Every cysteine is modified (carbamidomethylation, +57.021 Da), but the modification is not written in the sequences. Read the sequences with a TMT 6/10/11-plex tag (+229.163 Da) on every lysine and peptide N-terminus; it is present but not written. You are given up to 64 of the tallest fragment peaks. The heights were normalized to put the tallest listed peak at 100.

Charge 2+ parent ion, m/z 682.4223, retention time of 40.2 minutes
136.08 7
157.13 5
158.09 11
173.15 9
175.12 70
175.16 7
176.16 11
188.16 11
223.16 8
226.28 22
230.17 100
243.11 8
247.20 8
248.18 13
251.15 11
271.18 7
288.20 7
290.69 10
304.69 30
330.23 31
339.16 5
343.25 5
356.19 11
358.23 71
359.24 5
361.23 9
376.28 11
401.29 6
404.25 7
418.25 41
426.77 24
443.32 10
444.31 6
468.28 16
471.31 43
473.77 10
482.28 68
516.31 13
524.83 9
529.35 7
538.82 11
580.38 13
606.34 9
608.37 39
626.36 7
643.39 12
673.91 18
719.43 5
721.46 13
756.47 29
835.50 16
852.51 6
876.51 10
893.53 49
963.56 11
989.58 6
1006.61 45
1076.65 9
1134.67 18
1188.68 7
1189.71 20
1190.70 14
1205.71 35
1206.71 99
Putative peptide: QLHLNQLIR (confidence 99%)
Modifications: only the fixed ones; Molecular formula: C58[13C]4H107N18[15N]O15; Calculated monoisotopic mass: 1362.8299 Da; Precursor error: +0.1 ppm; Intensity explained: 65%; Bond coverage: 8 of 8; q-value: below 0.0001; From protein: DNA replication licensing factor MCM2 (MCM2, P49736); Position in protein: 299-307; Organism: Homo sapiens
Ion assignments:
- 175.12: y(1)+
- 288.20: y(2)+
- 401.29: y(3)+
- 529.35: y(4)+
- 643.39: y(5)+
- 756.47: y(6)+
- 893.53: y(7)+
- 1006.61: y(8)+
- 358.23: b(1)+
- 471.31: b(2)+
- 608.37: b(3)+
- 721.46: b(4)+
- 361.23: b(4)++
- 835.50: b(5)+
- 418.25: b(5)++
- 963.56: b(6)+
- 482.28: b(6)++
- 1076.65: b(7)+
- 538.82: b(7)++
- 158.09: y(1)-NH3+
- 271.18: y(2)-NH3+
- 626.36: y(5)-NH3+
- 876.51: y(7)-NH3+
- 989.58: y(8)-NH3+
- 473.77: b(6)-NH3++
- 330.23: a(1)+
- 443.32: a(2)+
- 580.38: a(3)+
- 673.91: precursor-NH3++
- 223.16: internal-LH-CO
- 243.11: internal-NQ
- 251.15: internal-LH
- 356.19: internal-LNQ
- 230.17: whole tag

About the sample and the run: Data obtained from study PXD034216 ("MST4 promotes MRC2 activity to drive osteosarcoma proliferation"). The sample originates from Homo sapiens. Recorded for this sample: strain: SaOS-2; material: osteosarcoma cells; tmt mix: MST4 overexpression and empty vector control, three replicates each. Digest: trypsin. Setup: Orbitrap Fusion, HCD.